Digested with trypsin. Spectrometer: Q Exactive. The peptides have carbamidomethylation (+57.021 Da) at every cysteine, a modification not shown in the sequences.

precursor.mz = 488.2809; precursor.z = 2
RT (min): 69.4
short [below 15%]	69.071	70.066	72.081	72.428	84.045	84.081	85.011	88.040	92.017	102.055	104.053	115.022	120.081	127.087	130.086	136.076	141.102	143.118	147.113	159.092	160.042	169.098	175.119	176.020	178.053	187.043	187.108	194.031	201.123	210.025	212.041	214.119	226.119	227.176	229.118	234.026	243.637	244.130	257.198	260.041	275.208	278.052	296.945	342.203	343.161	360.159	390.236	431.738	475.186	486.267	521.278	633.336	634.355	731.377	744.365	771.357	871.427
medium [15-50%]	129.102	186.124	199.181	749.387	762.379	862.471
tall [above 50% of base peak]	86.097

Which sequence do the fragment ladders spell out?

With m/z 488.2809 and charge 2+, the precursor has a neutral mass of 974.547 Da.

Start at 19.018 (water plus a proton) and follow the y series from the C-terminus:
y1 147.113: +128.095 = K
y2 275.208: +128.095 = K
y3 390.236: +115.028 = D
y4 521.278: +131.042 = M
y5 634.355: +113.077 = L/I
y6 749.387: +115.032 = D
y7 862.471: +113.084 = L/I
Subtracting the last y ion from MH+: 113.08 = L/I

From the N-terminus, the b series, with one proton (1.007) as its origin:
b2 227.176: +226.169 = perhaps L/I + L/I
b3 342.203: +115.027 = D

The peptide in the match is ILDLMDKK, at 974.547 Da by calculation. The masses do not tell L from I, so that choice is not read from the ladders.

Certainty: near certain
Explained peaks: 147.11 [y1] | 275.21 [y2] | 390.24 [y3] | 521.28 [y4] | 634.36 [y5] | 749.39 [y6] | 862.47 [y7] | 431.74 [y7 2+] | 227.18 [b2] | 342.20 [b3] | 129.10 [y1-H2O] | 130.09 [y1-NH3] | 257.20 [y2-H2O] | 731.38 [y6-H2O] | 199.18 [a2] | 201.12 [int LD-CO] | 229.12 [int LD] | 244.13 [int DK] | 360.16 [int DLM] | 475.19 [int DLMD] | 84.08 [immonium K-NH3] | 86.10 [immonium L/I] | 88.04 [immonium D] | 104.05 [immonium M]
Further peaks fit a co-eluting peptide: NVEFPVDR/2 at m/z 488.25, with 175.12 [y1] | 214.12 [b2] | 343.16 [b3] | 486.27 [y4] | 633.34 [y5] | 762.38 [y6]